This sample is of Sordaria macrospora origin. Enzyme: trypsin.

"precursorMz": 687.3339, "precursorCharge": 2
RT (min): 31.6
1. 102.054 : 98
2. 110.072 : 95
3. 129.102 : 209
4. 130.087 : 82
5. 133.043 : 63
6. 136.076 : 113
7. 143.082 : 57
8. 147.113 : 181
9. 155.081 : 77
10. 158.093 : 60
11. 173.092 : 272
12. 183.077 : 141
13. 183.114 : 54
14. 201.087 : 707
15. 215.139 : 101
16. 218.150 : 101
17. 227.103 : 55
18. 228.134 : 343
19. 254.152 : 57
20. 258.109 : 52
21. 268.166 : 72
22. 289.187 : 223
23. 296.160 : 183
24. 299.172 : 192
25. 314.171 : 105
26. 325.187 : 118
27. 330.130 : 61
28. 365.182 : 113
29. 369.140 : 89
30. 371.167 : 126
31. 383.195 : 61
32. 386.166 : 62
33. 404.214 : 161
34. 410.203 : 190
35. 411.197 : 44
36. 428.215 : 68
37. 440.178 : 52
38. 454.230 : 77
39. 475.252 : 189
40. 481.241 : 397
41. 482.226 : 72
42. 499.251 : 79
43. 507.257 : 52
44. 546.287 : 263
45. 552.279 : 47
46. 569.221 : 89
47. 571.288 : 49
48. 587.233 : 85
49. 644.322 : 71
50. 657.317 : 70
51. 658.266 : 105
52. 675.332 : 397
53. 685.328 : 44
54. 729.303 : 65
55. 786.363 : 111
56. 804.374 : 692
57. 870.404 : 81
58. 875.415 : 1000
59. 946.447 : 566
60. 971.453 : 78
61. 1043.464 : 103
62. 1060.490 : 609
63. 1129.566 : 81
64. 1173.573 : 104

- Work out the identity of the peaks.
  a1: 102.054
y1-H2O: 129.102
y1-NH3: 130.087
int AA: 143.082
y1: 147.113
a2: 173.092
b2-H2O: 183.077
b2: 201.087
y2: 218.150
int LN: 228.134
int AAD: 258.109
y3: 289.187
b3-H2O: 296.160
int ALN: 299.172
b3: 314.171
int AEE: 330.130
int NAAE: 386.166
y4: 404.214
b4-H2O: 410.203
b4: 428.215
y5: 475.252
b5-H2O: 481.241
b5-NH3: 482.226
b5: 499.251
y6: 546.287
b6-H2O: 552.279
y7-H2O: 657.317
y7: 675.332
y8-H2O: 786.363
y8: 804.374
y9: 875.415
y10: 946.447
y11-NH3: 1043.464
y11: 1060.490
y12: 1173.573

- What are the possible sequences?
  EALNAAEEAADAAK
Match confidence: confident
Other contenders: -

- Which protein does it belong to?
  5-aminolevulinate synthase (SMACR_05362, A0A8S8ZPQ8), residues 611 to 624.